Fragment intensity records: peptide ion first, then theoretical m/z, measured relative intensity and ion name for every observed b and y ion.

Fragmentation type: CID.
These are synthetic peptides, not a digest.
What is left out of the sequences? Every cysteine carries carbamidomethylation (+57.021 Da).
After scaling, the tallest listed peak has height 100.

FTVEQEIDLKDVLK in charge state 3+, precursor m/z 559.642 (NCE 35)
(180.136,1) y3++
(249.123,7) b2
(260.197,1) y2
(348.192,1) b3
(358.239,6) y6++
(359.265,3) y3
(415.753,2) y7++
(472.295,4) y8++
(474.292,1) y4
(477.234,5) b4
(536.816,3) y9++
(600.845,4) y10++
(602.316,1) b10++
(602.387,1) y5
(605.293,1) b5
(659.830,2) b11++
(665.367,23) y11++
(709.364,1) b12++
(714.901,100) y12++
(715.471,100) y6
(734.336,1) b6
(765.425,18) y13++
(765.906,18) b13++
(830.498,1) y7
(847.420,1) b7
(943.582,1) y8
(962.447,1) b8
(1072.625,1) y9
(1075.531,1) b9
(1200.683,1) y10
(1203.626,1) b10
(1417.721,1) b12

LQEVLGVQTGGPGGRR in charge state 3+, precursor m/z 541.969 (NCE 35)
(166.114,1) y2++
(175.119,1) y1
(223.135,1) y4++
(242.150,8) b2
(300.172,1) y6++
(328.683,1) y7++
(331.220,1) y2
(371.193,3) b3
(379.207,1) y8++
(388.242,1) y3
(443.236,1) y9++
(445.263,1) y4
(470.261,2) b4
(492.770,2) y10++
(521.281,16) y11++
(542.316,1) y5
(577.823,9) y12++
(583.345,2) b5
(599.337,1) y6
(627.357,15) y13++
(640.366,1) b6
(656.359,1) y7
(691.879,100) y14++
(725.394,1) b15++
(739.435,1) b7
(755.908,4) y15++
(867.493,1) b8
(968.541,1) b9
(984.533,1) y10
(1025.563,1) b10
(1041.555,1) y11
(1082.584,1) b11

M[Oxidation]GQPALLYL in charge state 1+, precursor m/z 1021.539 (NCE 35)
(295.165,1) y2
(333.123,3) b3
(408.249,1) y3
(430.175,1) b4
(501.213,5) b5
(521.333,1) y4
(592.370,1) y5
(614.297,26) b6
(689.423,57) y6
(727.381,82) b7
(817.482,4) y7
(874.503,1) y8
(890.444,100) b8